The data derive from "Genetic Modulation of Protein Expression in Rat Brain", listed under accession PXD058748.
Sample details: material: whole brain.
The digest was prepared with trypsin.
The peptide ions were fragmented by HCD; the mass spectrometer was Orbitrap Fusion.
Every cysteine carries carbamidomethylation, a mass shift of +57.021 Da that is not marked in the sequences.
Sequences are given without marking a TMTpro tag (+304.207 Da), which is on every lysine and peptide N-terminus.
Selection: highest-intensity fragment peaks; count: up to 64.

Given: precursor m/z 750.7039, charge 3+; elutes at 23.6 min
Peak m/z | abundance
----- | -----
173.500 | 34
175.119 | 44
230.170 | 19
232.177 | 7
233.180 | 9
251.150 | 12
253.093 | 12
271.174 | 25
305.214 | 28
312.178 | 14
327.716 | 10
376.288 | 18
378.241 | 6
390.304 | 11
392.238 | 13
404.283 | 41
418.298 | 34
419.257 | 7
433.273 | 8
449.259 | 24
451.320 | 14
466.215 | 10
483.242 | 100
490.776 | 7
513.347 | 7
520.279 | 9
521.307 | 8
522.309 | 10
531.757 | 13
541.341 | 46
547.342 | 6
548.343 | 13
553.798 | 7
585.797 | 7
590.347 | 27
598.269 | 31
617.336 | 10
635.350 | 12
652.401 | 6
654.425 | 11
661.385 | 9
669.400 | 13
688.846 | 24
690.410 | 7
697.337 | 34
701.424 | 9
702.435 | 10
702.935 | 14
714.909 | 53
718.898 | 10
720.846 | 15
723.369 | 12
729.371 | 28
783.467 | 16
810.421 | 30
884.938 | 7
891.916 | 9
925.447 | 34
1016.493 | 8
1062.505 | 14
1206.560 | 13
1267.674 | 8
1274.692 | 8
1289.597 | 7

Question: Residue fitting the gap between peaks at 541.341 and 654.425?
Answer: It works out to 113.084, which fits leucine or isoleucine (L/I) (residue mass 113.084).

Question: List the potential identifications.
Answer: VHLENM(+15.99)GSHDIVDGNHR
Assignment confidence: 99%
Runners-up: none in contention

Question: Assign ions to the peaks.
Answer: {"y1": 175.119, "y2": 312.178, "y4": 483.242, "y5": 598.269, "y6": 697.337, "y7": 810.421, "y8": 925.447, "y9": 1062.505, "y9²⁺": 531.757, "y11": 1206.560, "b1": 404.283, "b2": 541.341, "b2²⁺": 271.174, "b3": 654.425, "b3²⁺": 327.716, "b4": 783.467, "b4²⁺": 392.238, "b5²⁺": 449.259, "b10²⁺": 720.846, "y4-NH3": 466.215, "y12-CH4SO": 1289.597, "b8-H2O²⁺": 585.797, "a1": 376.288, "a2": 513.347, "p-CH4SO³⁺": 729.371, "int(HL)": 251.150, "int(HD)": 253.093, "tag ion": 305.214}

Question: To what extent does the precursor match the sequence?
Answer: Compared with the calculated m/z (750.7050), the error amounts to -1.5 ppm.

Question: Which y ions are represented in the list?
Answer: y1, y2, y4, y5, y6, y7, y8, y9 and y11.

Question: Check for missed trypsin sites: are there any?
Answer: None present.